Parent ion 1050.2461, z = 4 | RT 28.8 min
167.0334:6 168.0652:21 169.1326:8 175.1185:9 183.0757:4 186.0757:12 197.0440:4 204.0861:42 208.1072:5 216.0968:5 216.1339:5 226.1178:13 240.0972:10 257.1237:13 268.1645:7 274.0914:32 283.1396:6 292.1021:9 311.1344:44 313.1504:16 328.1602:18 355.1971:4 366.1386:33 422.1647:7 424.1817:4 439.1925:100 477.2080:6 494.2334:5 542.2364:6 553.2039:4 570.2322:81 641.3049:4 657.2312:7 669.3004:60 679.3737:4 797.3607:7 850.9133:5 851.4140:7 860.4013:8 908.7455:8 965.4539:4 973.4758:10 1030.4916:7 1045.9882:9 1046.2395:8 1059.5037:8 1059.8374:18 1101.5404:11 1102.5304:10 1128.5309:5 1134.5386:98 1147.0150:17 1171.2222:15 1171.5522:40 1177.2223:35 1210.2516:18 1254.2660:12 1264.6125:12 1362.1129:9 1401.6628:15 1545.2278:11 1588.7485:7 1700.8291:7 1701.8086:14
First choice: [-17.0265]-QAQQMVQPQSPVAVSQSKPGC[+57.0215]YDNGKHYQINQQWER (0.90)
Modified residues: cyclisation to pyroglutamate on the N-terminus and carbamidomethylation on C21 | Formula: C180H273N55O58S2 | Error: +0.2 ppm | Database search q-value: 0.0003 | Order taken from the database: Q1-A2, P8-Q9, P11-V14, S15-K18, P19-D23, N24-K26, N31-E35
Fragment assignments:
175.1185: y(1)
183.0757: b(2)
216.0968: int(QS)
216.1339: int(SK)
226.1178: int(QP)
257.1237: int(QQ)
268.1645: int(PVA)
283.1396: a(3)
311.1344: b(3)
313.1504: int(PQS)
328.1602: int(AQQ)
355.1971: int(SPVA)
422.1647: b(4)-NH3
439.1925: b(4)
542.2364: a(5)
553.2039: b(5)-NH3
570.2322: b(5)
641.3049: a(6)
669.3004: b(6)
797.3607: b(7)
850.9133: y(13)++
851.4140: y(13)++ M+1
860.4013: y(6)
973.4758: y(7)
1030.4916: y(26)+++
1045.9882: precursor-NH3++++
1046.2395: precursor-NH3++++ M+1
1059.5037: y(27)+++
1059.8374: y(27)+++ M+1
1101.5404: y(8)
1134.5386: y(29)+++
1147.0150: y(18)++
1177.2223: y(30)+++
1210.2516: y(31)+++
1264.6125: y(9)
1362.1129: y(22)++
1401.6628: y(10)
1545.2278: y(26)++
1588.7485: y(27)++
1700.8291: y(13)

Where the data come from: Sample details: material: plasma. Cleaved with trypsin. MS2 fragmentation method: HCD.